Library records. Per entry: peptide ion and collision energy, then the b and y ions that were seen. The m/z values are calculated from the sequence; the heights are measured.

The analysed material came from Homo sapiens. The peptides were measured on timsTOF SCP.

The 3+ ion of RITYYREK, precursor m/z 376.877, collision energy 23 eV
> 270.192(0.462) (b2)
> 371.240(1.000) (b3)
> 427.238(0.205) (b6 2+)
> 432.257(0.167) (y3)
> 491.759(0.260) (b7 2+)
> 534.303(0.344) (b4)
> 595.320(0.528) (y4)
> 697.367(0.160) (b5)
> 758.383(0.375) (y5)
> 859.431(0.372) (y6)

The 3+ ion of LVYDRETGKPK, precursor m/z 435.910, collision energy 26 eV
> 244.166(0.323) (y2)
> 372.261(0.182) (y3)
> 408.240(0.360) (y7 2+)
> 429.282(0.145) (y4)
> 465.754(0.363) (y8 2+)
> 491.250(0.105) (b4)
> 530.330(0.135) (y5)
> 531.783(0.025) (b9 2+)
> 547.285(1.000) (y9 2+)
> 580.309(0.363) (b10 2+)
> 596.820(0.515) (y10 2+)
> 659.372(0.218) (y6)
> 877.441(0.050) (b7)
> 930.500(0.095) (y8)
> 1062.558(0.050) (b9)

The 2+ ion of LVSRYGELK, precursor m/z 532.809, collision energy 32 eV
> 260.197(0.284) (y2)
> 389.239(0.168) (y3)
> 446.261(0.146) (y4)
> 456.293(0.280) (b4)
> 609.324(0.306) (y5)
> 619.356(0.336) (b5)
> 676.378(0.291) (b6)
> 765.425(0.258) (y6)
> 805.420(1.000) (b7)
> 852.457(0.772) (y7)
> 918.504(0.246) (b8)
> 951.526(0.448) (y8)

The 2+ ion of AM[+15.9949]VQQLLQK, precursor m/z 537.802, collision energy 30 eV
> 219.080(0.469) (b2)
> 275.171(0.481) (y2)
> 318.148(0.451) (b3)
> 388.255(0.370) (y3)
> 446.207(0.123) (b4)
> 501.340(0.642) (y4)
> 629.398(0.821) (y5)
> 687.349(0.364) (b6)
> 757.457(0.333) (y6)
> 800.433(0.290) (b7)
> 856.525(1.000) (y7)

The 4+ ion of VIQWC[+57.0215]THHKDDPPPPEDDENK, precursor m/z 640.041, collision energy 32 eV
> 390.198(0.452) (y3)
> 423.677(0.738) (y7 2+)
> 569.257(0.690) (y10 2+)
> 620.252(0.627) (y5)
> 687.328(0.310) (b5)
> 710.825(0.627) (b11 2+)
> 748.331(0.460) (y13 2+)
> 749.295(0.635) (y6)
> 759.351(0.754) (b12 2+)
> 807.878(0.619) (b13 2+)
> 846.348(1.000) (y7)
> 943.400(0.556) (y8)

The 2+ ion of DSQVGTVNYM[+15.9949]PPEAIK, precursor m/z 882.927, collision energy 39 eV
> 331.125(1.000) (b3)
> 331.234(0.672) (y3)
> 430.193(0.759) (b4)
> 588.262(0.629) (b6)
> 654.382(0.741) (y6)
> 964.481(0.655) (y8)
> 1078.524(0.931) (y9)
> 1278.640(0.405) (y11)

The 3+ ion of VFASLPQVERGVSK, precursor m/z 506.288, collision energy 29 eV
> 234.145(0.215) (y2)
> 247.144(0.258) (b2)
> 318.181(0.159) (b3)
> 500.283(1.000) (y9 2+)
> 546.336(0.167) (y5)
> 556.825(0.225) (y10 2+)
> 600.341(0.293) (y11 2+)
> 635.859(0.217) (y12 2+)
> 642.359(0.151) (b12 2+)
> 675.378(0.329) (y6)
> 709.394(0.347) (y13 2+)
> 743.409(0.275) (b7)
> 774.447(0.200) (y7)
> 842.477(0.122) (b8)
> 902.505(0.132) (y8)
> 999.558(0.242) (y9)
> 1112.642(0.120) (y10)

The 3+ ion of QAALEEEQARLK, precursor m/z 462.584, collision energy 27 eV
> 271.140(0.279) (b3)
> 372.722(0.406) (y6 2+)
> 384.224(0.423) (b4)
> 416.298(0.252) (y3)
> 437.243(0.473) (y7 2+)
> 487.335(0.410) (y4)
> 501.764(1.000) (y8 2+)
> 513.267(0.135) (b5)
> 558.306(0.365) (y9 2+)
> 593.825(0.432) (y10 2+)
> 615.394(0.653) (y5)
> 620.320(0.532) (b11 2+)
> 629.344(0.302) (y11 2+)
> 642.309(0.279) (b6)
> 744.436(0.919) (y6)
> 771.352(0.099) (b7)
> 873.479(0.212) (y7)
> 1002.521(0.207) (y8)

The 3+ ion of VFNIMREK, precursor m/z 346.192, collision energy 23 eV
> 338.694(0.708) (y5 2+)
> 381.210(0.205) (b6 2+)
> 432.257(0.756) (y3)
> 469.250(0.842) (y7 2+)
> 563.297(1.000) (y4)
> 605.312(0.630) (b5)
> 676.381(0.693) (y5)
> 790.424(0.307) (y6)